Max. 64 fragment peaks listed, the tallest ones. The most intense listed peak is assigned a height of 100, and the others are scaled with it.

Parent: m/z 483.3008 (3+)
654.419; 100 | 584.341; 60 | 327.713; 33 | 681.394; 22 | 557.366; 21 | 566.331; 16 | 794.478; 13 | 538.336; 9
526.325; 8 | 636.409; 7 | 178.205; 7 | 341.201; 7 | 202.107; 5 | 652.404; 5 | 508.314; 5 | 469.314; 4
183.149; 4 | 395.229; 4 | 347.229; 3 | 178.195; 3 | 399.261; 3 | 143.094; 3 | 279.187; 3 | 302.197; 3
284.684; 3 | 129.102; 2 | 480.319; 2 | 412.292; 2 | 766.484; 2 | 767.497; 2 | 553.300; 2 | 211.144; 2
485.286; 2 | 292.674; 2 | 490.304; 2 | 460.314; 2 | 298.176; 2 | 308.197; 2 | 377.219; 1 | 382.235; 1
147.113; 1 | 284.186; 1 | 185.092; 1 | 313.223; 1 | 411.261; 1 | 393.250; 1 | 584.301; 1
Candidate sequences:
- KLAVGDPLPPLSLK (very strong, 99%)
Modifications: none | Elemental formula: C68H118N16O18 | Error: -0.3 ppm | Bonds covered: 10 of 13 | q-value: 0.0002
Annotation: y1-H2O+ (129.10); y1+ (147.11); internal-PL-CO (183.15); internal-PL (211.14); y5++ (279.19); b6++ (292.67); internal-PLS (298.18); internal-PLP (308.20); b3+ (313.22); y6++ (327.71); b7++ (341.20); y3+ (347.23); internal-PPLS (395.23); internal-PLSL (411.26); b4+ (412.29); y4+ (460.31); b5+ (469.31); internal-PPLSL (508.31); y5+ (557.37); b6-H2O+ (566.33); b6+ (584.34); y6-H2O+ (636.41); y6+ (654.42); b7+ (681.39); a8+ (766.48); y7+ (767.50); b8+ (794.48)

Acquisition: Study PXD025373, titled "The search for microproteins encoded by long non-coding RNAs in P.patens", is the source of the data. The sample analysed here came from Physcomitrium patens. Recorded for this sample: material: gametophore; extract: endogenous peptides. The peptides were analyzed without enzymatic digestion. Acquisition: HCD on Q Exactive HF.